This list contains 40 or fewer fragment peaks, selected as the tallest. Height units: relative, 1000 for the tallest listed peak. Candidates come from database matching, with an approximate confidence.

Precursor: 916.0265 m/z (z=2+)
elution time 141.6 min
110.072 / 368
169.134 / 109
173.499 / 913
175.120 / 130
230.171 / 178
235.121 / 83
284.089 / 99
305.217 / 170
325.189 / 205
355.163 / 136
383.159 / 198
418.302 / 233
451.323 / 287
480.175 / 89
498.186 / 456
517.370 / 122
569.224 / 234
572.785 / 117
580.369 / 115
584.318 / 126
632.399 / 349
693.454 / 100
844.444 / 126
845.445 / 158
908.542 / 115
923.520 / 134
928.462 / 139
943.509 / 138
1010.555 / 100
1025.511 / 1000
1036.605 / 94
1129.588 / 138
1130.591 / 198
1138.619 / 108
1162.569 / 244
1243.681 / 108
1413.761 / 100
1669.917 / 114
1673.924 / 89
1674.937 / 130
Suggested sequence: [TMTpro]-LVDYQSQLEK[TMTpro]
Probability correct: 99%
Other candidates: -
Modified residues: a TMTpro tag on the N-terminus and a TMTpro tag on K10 | Error: +0.0 ppm | Cleavages seen: 9 of 9 | Species: Mus musculus | Observed mass: 1830.038 Da
Interpreted peaks:
tag ion	305.22
b1	418.30
y1	451.32
b2	517.37
y2	580.37
b3	632.40
y3	693.45
y5	908.54
b5	923.52
b6	1010.56
y6	1036.61
b7	1138.62
y9	1413.76

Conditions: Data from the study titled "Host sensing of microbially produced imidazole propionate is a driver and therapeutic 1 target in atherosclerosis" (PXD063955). The material is from Mus musculus. Protein digestion was performed with trypsin. MS/MS on Orbitrap Fusion, fragmentation by HCD.